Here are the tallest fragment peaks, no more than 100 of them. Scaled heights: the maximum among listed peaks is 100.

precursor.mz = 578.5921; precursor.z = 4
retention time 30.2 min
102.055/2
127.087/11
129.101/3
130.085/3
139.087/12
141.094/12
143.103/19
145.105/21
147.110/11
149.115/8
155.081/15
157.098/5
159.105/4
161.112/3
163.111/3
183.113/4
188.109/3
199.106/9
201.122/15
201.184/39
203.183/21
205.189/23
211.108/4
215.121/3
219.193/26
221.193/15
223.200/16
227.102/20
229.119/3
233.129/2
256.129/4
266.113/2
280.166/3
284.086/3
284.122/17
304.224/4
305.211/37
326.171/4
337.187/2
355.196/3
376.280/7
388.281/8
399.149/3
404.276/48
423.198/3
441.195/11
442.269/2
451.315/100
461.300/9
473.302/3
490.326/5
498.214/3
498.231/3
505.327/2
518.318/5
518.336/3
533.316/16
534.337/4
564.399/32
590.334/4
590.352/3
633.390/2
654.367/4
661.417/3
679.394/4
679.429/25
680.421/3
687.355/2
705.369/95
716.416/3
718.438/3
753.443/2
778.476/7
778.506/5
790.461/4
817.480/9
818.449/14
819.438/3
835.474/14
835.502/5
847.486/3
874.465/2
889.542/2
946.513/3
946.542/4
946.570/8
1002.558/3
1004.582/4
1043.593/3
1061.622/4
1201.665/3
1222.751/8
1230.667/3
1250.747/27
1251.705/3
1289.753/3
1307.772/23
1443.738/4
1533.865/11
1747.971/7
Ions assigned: [(451.315, "y1 +K(itraq8)"), (564.399, "y2 +I"), (679.429, "y3 +D"), (778.506, "y4 +V"), (1004.582, "y6 +PE"), (1061.622, "y7 +G"), (404.276, "b1 +(itraq8)-V"), (533.316, "b2 +E"), (590.352, "b3 +G"), (705.369, "b4 +D"), (818.449, "b5 +L"), (1250.747, "b6 +K(itraq8)"), (1307.772, "b7 +G"), (1533.865, "b9 +PE"), (1747.971, "b11 +VD"), (661.417, "y3-H2O"), (889.542, "y5-H2O"), (1043.593, "y7-H2O"), (687.355, "b4-H2O"), (1289.753, "b7-H2O"), (376.280, "a1"), (505.327, "a2"), (790.461, "a5"), (1222.751, "a6"), (127.087, "int. GP-CO"), (155.081, "int. GP"), (199.106, "int. PE-CO"), (201.122, "int. DL-CO"), (227.102, "int. PE"), (229.119, "int. DL"), (266.113, "int. GPE-H2O"), (284.122, "int. GPE"), (326.171, "int. PEV"), (441.195, "int. PEVD"), (490.326, "int. K(itraq8)G"), (716.416, "int. K(itraq8)GPE"), (718.438, "int. GDLK(itraq8)"), (102.055, "Imm-E"), (305.211, "tag ion")]
Hits:
1) (itraq8)-VEGDLK(itraq8)GPEVDIK(itraq8)	very high, 99%
Modified residues: an iTRAQ 8-plex tag on the N-terminus, an iTRAQ 8-plex tag on K6 and an iTRAQ 8-plex tag on K13; Mass error: -7.3 ppm; Matched intensity: 59%; Bond coverage: 11 of 12; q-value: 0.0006; Stretches of unproven order: P8-E9

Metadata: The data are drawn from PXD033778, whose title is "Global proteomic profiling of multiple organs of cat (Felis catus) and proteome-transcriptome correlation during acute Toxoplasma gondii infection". This sample is of Felis catus origin. The sample: time: 7 days post-infection. Protease used: trypsin. MS instrument: TripleTOF 5600.